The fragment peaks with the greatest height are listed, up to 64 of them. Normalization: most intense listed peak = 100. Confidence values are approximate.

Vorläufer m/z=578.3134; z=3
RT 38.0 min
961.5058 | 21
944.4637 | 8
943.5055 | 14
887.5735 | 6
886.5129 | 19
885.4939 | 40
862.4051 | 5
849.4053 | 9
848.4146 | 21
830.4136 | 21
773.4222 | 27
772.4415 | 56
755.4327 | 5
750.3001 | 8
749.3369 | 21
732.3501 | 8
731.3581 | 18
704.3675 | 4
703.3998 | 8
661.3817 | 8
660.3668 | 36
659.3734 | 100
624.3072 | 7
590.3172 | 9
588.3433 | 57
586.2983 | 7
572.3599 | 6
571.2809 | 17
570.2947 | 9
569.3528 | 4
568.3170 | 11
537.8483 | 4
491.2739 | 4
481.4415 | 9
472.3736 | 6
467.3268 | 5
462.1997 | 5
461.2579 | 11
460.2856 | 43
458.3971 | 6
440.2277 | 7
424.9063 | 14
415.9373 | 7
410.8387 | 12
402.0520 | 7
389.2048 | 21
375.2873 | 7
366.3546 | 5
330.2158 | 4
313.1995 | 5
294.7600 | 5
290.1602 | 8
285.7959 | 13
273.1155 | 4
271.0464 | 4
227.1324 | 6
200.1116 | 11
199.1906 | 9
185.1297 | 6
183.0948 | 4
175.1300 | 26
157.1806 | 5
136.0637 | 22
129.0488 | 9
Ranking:
#1 EEKAQYVLLAQAVDR (prob. 60%)
#2 something else (prob. 40%)
Fragment ions:
273.1155  y2-NH3
570.2947  y5-H2O
571.2809  y5-NH3
749.3369  b6
772.4415  y7
830.4136  b7-H2O
848.4146  b7
943.5055  b8-H2O
944.4637  b8-NH3
961.5058  b8

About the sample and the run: Sample conditions: run type: standard. The fragmentation method was HCD. These are synthetic peptides, not a digest.